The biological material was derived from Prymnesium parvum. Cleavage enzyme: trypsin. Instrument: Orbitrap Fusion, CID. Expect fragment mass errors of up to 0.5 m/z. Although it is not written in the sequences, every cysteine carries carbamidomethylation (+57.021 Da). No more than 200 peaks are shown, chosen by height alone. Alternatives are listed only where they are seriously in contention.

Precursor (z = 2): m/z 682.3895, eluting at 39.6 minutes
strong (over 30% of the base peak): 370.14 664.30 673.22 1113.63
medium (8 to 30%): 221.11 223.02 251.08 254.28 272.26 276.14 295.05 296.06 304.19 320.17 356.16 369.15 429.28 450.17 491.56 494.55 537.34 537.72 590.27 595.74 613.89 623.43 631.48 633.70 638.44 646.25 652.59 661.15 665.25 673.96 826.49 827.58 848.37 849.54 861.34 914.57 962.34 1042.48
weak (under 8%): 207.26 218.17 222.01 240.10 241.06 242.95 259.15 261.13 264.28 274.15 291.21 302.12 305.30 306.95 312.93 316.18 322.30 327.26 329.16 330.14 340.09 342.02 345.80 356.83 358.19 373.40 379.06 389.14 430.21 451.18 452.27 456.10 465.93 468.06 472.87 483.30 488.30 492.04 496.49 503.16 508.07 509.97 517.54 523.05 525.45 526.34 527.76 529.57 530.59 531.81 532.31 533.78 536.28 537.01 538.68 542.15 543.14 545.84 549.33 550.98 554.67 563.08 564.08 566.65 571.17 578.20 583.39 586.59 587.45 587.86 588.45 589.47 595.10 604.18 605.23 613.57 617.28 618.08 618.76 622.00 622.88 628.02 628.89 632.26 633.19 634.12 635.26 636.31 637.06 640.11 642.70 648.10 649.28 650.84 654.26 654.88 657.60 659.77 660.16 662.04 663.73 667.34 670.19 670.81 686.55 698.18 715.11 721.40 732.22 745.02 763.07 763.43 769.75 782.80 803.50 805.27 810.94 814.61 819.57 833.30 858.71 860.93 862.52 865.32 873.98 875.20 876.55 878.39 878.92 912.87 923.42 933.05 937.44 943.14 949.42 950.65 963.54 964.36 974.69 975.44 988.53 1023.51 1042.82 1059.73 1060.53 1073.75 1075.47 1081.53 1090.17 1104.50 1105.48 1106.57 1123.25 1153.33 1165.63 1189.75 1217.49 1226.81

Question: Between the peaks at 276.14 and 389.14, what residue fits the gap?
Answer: The interval measures 113.00 and matches leucine or isoleucine (L/I), residue mass 113.08.

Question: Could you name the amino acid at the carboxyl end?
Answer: Arginine [R].

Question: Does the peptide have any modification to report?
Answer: No.

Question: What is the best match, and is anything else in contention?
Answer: HIAQQQGLVITR (prob. 99%)

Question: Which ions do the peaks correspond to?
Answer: p-H2O++ 673.22 | y10 1113.63 | b3-H2O 304.19 | y2 276.14 | b2 251.08 | y9 1042.48 | y11++ 613.89 | a2 223.02 | y8 914.57 | b4 450.17 | b9 975.44 | y4 488.30 | b7 763.43 | y3 389.14 | b5 578.20

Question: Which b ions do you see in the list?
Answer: b2, b4, b5, b7 and b9.